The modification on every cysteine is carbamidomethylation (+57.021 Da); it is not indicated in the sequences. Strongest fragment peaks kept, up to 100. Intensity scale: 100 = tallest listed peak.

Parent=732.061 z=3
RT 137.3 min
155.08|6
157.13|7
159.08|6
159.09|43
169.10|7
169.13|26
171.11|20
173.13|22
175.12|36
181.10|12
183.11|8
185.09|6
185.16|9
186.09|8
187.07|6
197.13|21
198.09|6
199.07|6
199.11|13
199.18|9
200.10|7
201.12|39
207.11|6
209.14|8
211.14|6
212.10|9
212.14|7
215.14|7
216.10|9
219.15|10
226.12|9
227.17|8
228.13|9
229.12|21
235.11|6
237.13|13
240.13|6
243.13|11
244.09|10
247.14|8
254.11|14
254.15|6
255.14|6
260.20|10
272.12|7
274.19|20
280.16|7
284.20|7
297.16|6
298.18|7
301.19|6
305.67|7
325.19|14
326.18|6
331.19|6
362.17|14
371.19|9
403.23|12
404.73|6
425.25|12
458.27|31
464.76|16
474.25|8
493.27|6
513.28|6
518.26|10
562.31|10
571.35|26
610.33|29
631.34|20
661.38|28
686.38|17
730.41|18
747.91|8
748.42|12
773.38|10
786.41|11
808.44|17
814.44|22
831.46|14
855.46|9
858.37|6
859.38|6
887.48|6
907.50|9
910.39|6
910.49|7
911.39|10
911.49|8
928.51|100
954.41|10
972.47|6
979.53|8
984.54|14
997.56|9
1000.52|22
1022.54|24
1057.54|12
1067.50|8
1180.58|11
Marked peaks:
175.12	y1
274.19	y2
458.27	y4
571.35	y5
686.38	y6
814.44	y7
1000.52	y8
272.12	b3
371.19	b4
254.11	b3-H2O
159.09	immonium W
Putative IDs: {"SSPVPTPVQSTLWQDLPSVR": "good"}
Elemental formula: C98H156N26O31 | Cleavages seen: 9 of 19 | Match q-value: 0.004 | From protein: Rho guanine nucleotide exchange factor 15b (arhgef15b, A0A671VR00) | Organism: Sparus aurata | Order taken from the database: S1-P3, P5-L12, P17-S18

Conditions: The material is from Sparus aurata. Skin mucus diluted, solubilised with DTT/EDTA buffer, cleaned up with a 2D clean-up kit, SP3 preparation, trypsin/LysC digestion; nanoLC C18 (50 cm) on Q Exactive, positive DDA top-10 HCD. The proteins underwent trypsin digestion. The instrument in this experiment was Q Exactive.